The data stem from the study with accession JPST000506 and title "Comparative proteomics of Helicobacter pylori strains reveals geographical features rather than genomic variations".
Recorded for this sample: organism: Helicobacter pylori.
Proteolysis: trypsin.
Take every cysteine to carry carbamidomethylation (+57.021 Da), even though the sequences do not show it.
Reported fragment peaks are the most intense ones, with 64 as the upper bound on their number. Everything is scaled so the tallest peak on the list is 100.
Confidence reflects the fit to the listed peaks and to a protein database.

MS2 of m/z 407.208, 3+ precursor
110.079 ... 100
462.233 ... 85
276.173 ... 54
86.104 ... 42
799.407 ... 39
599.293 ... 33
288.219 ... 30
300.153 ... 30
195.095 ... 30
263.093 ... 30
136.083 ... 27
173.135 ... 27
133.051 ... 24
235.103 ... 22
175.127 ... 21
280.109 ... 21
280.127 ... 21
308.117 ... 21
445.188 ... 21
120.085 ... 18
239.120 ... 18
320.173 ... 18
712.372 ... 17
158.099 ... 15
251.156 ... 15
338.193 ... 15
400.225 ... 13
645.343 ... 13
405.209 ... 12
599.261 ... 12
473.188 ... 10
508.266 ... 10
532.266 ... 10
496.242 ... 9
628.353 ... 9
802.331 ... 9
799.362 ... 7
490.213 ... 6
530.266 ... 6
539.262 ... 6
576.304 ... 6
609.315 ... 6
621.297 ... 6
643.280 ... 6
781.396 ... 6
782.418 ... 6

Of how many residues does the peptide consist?
It has 10 residues.

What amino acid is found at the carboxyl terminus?
Arginine, i.e. R.

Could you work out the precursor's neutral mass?
1218.602 Da, the result of (m/z minus 1.00728) times 3.

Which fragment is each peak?
280.109 is a2; 300.153 is y5^2; 405.209 is y3; 462.233 is y4; 490.213 is b4-H2O; 599.293 is y5; 621.297 is b5; 712.372 is y6; 781.396 is y7-H2O; 799.407 is y7

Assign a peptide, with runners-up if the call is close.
{"CFLSLHGETR": 0.99}

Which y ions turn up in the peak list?
y3, y4, y5, y6 and y7.

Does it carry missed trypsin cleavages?
No, none.

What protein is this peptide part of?
Sodium:calcium antiporter (BB413_00195, A0A2A6XHJ5, Helicobacter pylori), residues 150 to 159; the same sequence is also encoded elsewhere (other genes: 3).

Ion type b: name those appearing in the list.
b5.